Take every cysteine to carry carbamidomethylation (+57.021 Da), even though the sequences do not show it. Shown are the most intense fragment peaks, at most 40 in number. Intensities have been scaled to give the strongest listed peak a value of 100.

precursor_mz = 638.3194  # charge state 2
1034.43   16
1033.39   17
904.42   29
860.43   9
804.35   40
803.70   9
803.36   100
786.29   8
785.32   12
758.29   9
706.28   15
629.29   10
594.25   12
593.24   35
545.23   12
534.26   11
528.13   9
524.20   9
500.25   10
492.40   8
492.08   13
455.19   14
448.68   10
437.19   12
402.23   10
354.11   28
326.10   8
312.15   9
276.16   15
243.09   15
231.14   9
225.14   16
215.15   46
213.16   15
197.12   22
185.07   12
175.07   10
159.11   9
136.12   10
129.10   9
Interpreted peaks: y2 +EK = 276.16; y4 +SE = 492.08; y5 +T = 593.24; y6 +L = 706.28; y7 +P = 803.36; y7^2+ = 402.23; y8 +T = 904.42; y9 +E = 1033.39; b2 +EL = 243.09; y1-H2O = 129.10; y7-H2O = 785.32; b2-H2O = 225.14; b3-H2O = 354.11; b4-H2O = 455.19; a2 = 215.15; p-H2O^2+ = 629.29; y5 M+1 = 594.25
Candidate: ELETPLTSEEK, probability 99%
Modified residues: none
Precursor error: +0.1 ppm
Matched intensity: 59%
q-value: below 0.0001
Taxon: Trichodesmium erythraeum
Precursor neutral mass: 1274.624 Da
Residues the ladder does not order: E1-L2, S8-E9, E10-K11

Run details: The sample was obtained from Trichodesmium erythraeum IMS101. Conditions of this sample: strain: IMS101. Protease: trypsin. The mass spectrometer used for acquisition was Orbitrap Fusion. Fragment masses are of low resolution, good to about 0.5 m/z.